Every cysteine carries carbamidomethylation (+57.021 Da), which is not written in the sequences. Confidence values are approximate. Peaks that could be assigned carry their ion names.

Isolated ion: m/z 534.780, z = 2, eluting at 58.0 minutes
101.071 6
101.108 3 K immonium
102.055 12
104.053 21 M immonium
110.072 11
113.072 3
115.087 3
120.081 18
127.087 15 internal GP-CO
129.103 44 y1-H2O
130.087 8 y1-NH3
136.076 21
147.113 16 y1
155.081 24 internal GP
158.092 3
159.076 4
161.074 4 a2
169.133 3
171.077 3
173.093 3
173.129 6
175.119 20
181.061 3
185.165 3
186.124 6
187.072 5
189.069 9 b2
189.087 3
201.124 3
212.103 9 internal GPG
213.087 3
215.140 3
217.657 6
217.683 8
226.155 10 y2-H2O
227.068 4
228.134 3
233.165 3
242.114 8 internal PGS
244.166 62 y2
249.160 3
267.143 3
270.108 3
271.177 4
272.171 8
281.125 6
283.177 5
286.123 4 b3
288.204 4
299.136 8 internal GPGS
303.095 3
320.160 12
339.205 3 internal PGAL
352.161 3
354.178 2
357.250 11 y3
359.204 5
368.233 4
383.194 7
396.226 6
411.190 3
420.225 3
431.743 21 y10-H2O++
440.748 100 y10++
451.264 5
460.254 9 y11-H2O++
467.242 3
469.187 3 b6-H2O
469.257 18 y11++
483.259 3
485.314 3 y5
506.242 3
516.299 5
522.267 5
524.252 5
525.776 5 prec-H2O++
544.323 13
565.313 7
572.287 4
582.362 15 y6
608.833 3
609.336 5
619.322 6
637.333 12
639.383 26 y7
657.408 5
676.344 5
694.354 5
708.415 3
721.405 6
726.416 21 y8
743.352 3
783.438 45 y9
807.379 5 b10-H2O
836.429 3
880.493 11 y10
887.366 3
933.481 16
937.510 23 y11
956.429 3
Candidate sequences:
1. MGPGSGPGALPK, probability 99%
Formula: C46H77N13O14S; Calculated monoisotopic mass: 1067.5434 Da; Share of listed intensity explained: 59%

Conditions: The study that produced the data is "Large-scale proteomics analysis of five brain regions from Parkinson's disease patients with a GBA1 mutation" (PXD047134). Sample source (organism): Homo sapiens. Experimental condition: material: brain tissue; clinical group: idiopathic Parkinson's disease. Protease for the digest: trypsin. Measured on Q Exactive HF (HCD).